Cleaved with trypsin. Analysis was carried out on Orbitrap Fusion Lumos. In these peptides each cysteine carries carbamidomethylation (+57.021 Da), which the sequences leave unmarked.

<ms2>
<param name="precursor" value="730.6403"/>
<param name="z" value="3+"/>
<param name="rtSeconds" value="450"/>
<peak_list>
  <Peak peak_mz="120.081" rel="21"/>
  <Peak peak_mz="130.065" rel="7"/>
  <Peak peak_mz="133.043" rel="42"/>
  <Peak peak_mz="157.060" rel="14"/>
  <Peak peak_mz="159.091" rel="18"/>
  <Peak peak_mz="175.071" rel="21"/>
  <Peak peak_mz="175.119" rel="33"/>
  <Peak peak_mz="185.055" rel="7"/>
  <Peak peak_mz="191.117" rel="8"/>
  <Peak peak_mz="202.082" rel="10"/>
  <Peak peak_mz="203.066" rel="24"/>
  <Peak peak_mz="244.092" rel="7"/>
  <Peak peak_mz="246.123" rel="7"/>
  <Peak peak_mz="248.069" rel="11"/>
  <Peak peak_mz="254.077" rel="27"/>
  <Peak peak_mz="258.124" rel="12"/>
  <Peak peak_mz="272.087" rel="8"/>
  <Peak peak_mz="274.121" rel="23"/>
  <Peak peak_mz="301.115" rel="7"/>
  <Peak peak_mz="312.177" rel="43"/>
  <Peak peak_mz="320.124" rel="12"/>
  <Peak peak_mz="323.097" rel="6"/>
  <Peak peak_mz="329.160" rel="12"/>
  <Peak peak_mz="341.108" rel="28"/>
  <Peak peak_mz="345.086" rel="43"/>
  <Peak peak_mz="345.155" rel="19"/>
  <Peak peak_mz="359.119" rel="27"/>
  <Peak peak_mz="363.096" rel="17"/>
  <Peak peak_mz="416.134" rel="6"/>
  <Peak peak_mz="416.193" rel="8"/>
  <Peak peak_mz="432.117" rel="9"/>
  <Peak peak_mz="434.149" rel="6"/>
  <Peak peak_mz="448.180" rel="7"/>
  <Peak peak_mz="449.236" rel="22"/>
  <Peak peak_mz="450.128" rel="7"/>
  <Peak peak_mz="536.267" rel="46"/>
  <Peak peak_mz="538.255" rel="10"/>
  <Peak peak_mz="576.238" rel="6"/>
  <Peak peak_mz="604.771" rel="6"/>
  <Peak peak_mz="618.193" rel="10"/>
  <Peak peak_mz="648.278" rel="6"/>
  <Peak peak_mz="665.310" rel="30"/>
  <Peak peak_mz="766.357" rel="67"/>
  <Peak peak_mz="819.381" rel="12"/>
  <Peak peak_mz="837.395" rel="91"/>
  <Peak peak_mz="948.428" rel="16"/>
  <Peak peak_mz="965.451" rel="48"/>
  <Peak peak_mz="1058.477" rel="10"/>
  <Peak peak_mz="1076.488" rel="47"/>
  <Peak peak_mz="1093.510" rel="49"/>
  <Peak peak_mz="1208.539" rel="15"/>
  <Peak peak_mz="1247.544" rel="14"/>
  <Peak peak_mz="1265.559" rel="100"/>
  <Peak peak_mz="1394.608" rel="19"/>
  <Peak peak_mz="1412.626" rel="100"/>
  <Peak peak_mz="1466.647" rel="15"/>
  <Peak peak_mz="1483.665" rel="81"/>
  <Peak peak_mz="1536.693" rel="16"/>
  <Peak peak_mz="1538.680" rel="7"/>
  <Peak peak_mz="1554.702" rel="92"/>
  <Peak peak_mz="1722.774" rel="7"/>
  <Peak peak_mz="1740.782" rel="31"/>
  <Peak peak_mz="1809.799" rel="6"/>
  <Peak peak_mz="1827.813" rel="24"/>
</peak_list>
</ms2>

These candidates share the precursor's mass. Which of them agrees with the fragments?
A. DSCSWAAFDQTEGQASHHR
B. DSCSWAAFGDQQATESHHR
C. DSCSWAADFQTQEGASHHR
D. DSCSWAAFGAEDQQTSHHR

Final answer: B, DSCSWAAFGDQQATESHHR.

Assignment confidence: 99%
Interpreted peaks: imm. F (120.08), imm. C(cam) (133.04), imm. W (159.09), a2 (175.07), y1 (175.12), b2-18 (185.06), b2 (203.07), internal-DQ (244.09), internal-SC (248.07), internal-WA (258.12), internal-GDQ (301.12), y2 (312.18), internal-FGD (320.12), internal-WAA (329.16), b3-18 (345.09), internal-SWA (345.16), b3 (363.10), internal-SWAA (416.19), b4-18 (432.12), internal-CSW (434.15), internal-FGDQ (448.18), y3 (449.24), b4 (450.13), y4 (536.27), y9-18^2 (538.26), y10^2 (604.77), b5-18 (618.19), y5-17 (648.28), y5 (665.31), y6 (766.36), y7-18 (819.38), y7 (837.40), y8-17 (948.43), y8 (965.45), y9-17 (1076.49), y9 (1093.51), y10 (1208.54), y11-18 (1247.54), y11 (1265.56), y12-18 (1394.61), y12 (1412.63), y13-17 (1466.65), y13 (1483.67), y14-18 (1536.69), y14 (1554.70), y15-18 (1722.77), y15 (1740.78), y16-18 (1809.80), y16 (1827.81)